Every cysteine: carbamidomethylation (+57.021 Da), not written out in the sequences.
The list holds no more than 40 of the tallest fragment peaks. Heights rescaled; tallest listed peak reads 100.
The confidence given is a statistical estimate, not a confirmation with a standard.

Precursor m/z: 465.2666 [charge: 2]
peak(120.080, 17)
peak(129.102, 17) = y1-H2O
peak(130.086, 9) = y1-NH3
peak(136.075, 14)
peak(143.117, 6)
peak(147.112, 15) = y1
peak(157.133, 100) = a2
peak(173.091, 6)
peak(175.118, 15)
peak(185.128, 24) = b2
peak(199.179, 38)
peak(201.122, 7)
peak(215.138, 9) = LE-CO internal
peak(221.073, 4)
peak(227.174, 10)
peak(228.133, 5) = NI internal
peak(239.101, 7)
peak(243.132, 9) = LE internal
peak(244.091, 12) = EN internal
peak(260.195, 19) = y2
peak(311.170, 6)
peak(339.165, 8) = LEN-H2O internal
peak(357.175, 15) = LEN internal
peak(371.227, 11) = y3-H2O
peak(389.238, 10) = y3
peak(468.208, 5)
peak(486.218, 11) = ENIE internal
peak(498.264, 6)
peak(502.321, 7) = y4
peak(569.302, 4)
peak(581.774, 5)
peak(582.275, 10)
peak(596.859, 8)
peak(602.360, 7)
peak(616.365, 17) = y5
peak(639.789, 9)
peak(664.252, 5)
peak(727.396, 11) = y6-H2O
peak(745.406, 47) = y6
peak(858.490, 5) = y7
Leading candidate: ALENIELK (confidence 0.99)
Mods: none
Calculated mass: 928.5229 Da
Mass error: -4.6 ppm
Explained intensity: 66%
Bond coverage: 7 of 7
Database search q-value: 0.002
From protein: Large ribosomal subunit protein uL3-like (Rpl3l, E9PWZ3)
Taxon: Mus musculus
Order not shown by the fragments: none

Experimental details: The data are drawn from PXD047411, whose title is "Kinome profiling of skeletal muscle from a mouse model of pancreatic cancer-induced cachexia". Species: Mus musculus. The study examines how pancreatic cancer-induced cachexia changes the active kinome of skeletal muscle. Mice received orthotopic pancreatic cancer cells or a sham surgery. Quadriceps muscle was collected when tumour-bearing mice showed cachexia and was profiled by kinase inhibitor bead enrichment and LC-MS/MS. Quadriceps lysate (1 mg protein) enriched on multiplexed kinase inhibitor beads, then reduced, alkylated and digested with trypsin; C18 cleanup; nanoLC C18 120-min gradient; Orbitrap data-dependent acquisition with HCD. The sample: strain: C57BL/6J; material: quadriceps muscle; extract: multiplexed kinase inhibitor bead enrichment. Peptides were produced with trypsin as the protease. Instrument = Q Exactive HF; fragmentation = HCD.